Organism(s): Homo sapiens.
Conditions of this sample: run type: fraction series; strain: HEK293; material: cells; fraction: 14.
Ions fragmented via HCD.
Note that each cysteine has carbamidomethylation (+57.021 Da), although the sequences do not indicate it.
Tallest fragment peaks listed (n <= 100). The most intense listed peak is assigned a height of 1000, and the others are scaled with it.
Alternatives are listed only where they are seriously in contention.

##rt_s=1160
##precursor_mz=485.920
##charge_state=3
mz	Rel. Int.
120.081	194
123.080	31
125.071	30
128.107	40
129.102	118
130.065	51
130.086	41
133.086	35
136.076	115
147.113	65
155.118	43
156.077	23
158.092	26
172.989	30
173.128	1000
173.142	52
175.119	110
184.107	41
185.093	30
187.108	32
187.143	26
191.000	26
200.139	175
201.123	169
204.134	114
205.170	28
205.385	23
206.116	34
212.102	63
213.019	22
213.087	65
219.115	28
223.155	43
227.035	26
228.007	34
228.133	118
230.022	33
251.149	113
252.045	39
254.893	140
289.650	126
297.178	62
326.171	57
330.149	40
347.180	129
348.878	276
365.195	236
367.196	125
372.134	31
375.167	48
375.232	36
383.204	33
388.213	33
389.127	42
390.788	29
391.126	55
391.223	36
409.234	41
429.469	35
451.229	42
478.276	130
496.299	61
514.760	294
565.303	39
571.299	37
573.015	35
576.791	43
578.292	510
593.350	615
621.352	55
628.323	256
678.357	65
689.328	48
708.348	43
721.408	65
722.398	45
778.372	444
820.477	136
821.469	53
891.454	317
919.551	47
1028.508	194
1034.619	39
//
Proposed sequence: SLNIHIAEPNYGK - 0.90
Modifications: none
Theoretical neutral mass: 1454.7518 Da
Bonds covered: 9 of 12
From protein: Ribonucleoside-diphosphate reductase large subunit (RRM1, P23921)
Taxon: Homo sapiens
Measured neutral mass: 1454.738 Da
Annotated peaks: 173.128 is a2, 578.292 is y5, 778.372 is y7, 891.454 is y8, 514.760 is y9++, 628.323 is y11++, 365.195 is int(NIH), 1028.508 is y9, 200.139 is int(LN-CO), 201.123 is b2, 478.276 is int(LNIH), 289.650 is y5++, 367.196 is y3, 228.133 is int(LN), 129.102 is y1-H2O, 136.076 is Imm-Y, 204.134 is y2, 251.149 is int(IH), 147.113 is y1, 212.102 is int(PN), 689.328 is y6-H2O, 375.167 is int(PNY), 223.155 is int(IH-CO), 451.229 is int(HIAE), 130.086 is y1-NH3, 184.107 is int(PN-CO), 565.303 is b5, 571.299 is y10++, 187.108 is y2-NH3